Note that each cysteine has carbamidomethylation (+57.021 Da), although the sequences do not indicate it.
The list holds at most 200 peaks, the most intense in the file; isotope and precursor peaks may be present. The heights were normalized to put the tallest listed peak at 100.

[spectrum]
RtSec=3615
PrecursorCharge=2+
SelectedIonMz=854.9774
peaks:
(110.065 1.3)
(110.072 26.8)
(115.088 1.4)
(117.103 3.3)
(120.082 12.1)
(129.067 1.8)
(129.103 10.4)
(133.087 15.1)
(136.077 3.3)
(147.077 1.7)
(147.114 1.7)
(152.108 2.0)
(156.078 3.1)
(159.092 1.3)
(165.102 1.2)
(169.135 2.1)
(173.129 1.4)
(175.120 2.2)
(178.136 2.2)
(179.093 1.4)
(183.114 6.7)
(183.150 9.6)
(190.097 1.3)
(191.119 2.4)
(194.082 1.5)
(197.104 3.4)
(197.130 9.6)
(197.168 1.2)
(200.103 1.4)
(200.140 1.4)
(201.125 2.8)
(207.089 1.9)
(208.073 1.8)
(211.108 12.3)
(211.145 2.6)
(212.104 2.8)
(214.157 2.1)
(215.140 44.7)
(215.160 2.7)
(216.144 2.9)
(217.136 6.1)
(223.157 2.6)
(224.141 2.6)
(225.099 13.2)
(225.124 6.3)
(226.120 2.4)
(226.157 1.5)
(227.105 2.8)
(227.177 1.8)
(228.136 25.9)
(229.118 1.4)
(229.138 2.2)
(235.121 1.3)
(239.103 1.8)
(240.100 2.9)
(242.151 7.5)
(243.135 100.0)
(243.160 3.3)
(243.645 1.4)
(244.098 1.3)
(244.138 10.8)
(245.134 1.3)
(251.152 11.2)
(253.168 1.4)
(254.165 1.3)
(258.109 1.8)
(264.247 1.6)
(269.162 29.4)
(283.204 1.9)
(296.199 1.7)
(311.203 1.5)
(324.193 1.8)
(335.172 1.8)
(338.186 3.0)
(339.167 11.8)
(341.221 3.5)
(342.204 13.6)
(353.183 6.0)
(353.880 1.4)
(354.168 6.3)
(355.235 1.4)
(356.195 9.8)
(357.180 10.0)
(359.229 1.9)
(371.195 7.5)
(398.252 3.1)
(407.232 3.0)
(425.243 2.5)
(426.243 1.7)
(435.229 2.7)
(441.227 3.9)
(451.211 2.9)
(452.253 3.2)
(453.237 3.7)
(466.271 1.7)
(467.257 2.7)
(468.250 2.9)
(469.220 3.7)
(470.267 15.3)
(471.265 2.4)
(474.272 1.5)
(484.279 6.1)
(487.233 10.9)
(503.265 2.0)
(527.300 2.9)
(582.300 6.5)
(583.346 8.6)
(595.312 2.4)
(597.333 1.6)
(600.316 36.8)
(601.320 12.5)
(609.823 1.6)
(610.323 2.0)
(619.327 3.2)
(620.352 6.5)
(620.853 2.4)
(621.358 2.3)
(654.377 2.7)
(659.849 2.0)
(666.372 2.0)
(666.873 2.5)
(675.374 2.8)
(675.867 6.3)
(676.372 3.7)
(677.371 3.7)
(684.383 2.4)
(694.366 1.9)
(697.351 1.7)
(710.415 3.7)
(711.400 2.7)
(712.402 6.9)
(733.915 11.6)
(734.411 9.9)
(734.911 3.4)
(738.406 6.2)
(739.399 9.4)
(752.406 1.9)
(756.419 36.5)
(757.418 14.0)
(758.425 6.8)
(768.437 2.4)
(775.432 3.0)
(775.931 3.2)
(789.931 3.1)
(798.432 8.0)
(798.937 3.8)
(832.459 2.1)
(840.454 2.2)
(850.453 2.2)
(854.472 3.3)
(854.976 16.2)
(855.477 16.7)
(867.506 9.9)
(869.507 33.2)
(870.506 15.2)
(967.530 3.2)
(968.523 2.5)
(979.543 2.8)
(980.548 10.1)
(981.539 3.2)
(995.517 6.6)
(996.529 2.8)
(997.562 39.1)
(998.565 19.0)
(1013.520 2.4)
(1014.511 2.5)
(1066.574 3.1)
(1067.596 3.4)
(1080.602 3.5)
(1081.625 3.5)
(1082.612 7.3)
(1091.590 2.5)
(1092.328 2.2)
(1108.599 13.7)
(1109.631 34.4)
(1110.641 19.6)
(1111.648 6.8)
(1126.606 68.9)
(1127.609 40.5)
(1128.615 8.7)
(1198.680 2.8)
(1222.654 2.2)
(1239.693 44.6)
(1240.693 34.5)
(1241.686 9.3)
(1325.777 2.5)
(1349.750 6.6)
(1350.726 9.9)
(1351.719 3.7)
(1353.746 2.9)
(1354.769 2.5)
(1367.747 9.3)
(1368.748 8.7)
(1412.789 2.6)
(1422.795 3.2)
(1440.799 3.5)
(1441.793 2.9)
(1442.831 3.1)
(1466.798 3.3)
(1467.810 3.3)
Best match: LEVQLEQLRPFSHL (0.99)
Theoretical neutral mass: 1707.9308 Da; Matched intensity: 78%; Bond coverage: 12 of 13; Organism: Homo sapiens; Neutral mass: 1707.940 Da; Order taken from the database: H13-L14
Identified fragments: 269.16 = y(2), 356.20 = y(3), 503.27 = y(4), 600.32 = y(5), 756.42 = y(6), 869.51 = y(7), 997.56 = y(8), 1126.61 = y(9), 1239.69 = y(10), 620.35 = y(10)(2+), 1367.75 = y(11), 684.38 = y(11)(2+), 1466.80 = y(12), 733.92 = y(12)(2+), 798.43 = y(13)(2+), 243.14 = b(2), 342.20 = b(3), 470.27 = b(4), 583.35 = b(5), 712.40 = b(6), 840.45 = b(7), 1109.63 = b(9), 1353.75 = b(11), 1440.80 = b(12), 251.15 = y(2)-H2O, 338.19 = y(3)-H2O, 582.30 = y(5)-H2O, 738.41 = y(6)-H2O, 739.40 = y(6)-NH3, 979.54 = y(8)-H2O, 980.55 = y(8)-NH3, 1108.60 = y(9)-H2O, 1222.65 = y(10)-NH3, 1349.75 = y(11)-H2O, 1350.73 = y(11)-NH3, 675.37 = y(11)-H2O(2+), 675.87 = y(11)-NH3(2+), 789.93 = y(13)-NH3(2+), 225.12 = b(2)-H2O, 324.19 = b(3)-H2O, 452.25 = b(4)-H2O, 453.24 = b(4)-NH3, 1422.80 = b(12)-H2O, 215.14 = a(2), 1412.79 = a(12), 854.98 = precursor(2+), 197.10 = int. SH-CO, 200.14 = int. VQ-CO, 201.13 = int. EV-CO, 207.09 = int. SH-H2O, 211.11 = int. EV-H2O, 214.16 = int. QL-CO, 225.10 = int. SH, 228.14 = int. VQ, 229.12 = int. EV, 240.10 = int. EQ-H2O, 242.15 = int. QL, 254.17 = int. RP, 258.11 = int. EQ, 339.17 = int. EVQ-H2O, 341.22 = int. VQL, 353.18 = int. QLE-H2O, 357.18 = int. EVQ, 371.20 = int. QLE, 398.25 = int. QLR, 469.22 = int. PFSH, 484.28 = int. LEQL, 527.30 = int. EQLR, 110.07 = immonium H, 120.08 = immonium F, 216.14 = a(2) 13C, 229.14 = int. VQ 13C, 601.32 = y(5) 13C, 620.85 = y(10)(2+) 13C, 621.36 = y(10)(2+) 13C2, 676.37 = y(11)-NH3(2+) 13C, 734.41 = y(12)(2+) 13C, 734.91 = y(12)(2+) 13C2, 757.42 = y(6) 13C, 758.43 = y(6) 13C2, 798.94 = y(13)(2+) 13C, 855.48 = precursor(2+) 13C, 870.51 = y(7) 13C, 998.57 = y(8) 13C, 1110.64 = b(9) 13C, 1111.65 = b(9) 13C2, 1127.61 = y(9) 13C, 1128.62 = y(9) 13C2, 1240.69 = y(10) 13C, 1241.69 = y(10) 13C2, 1351.72 = y(11)-NH3 13C, 1368.75 = y(11) 13C, 1441.79 = b(12) 13C, 1467.81 = y(12) 13C

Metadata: Species of origin: Homo sapiens. The data were collected using HCD fragmentation.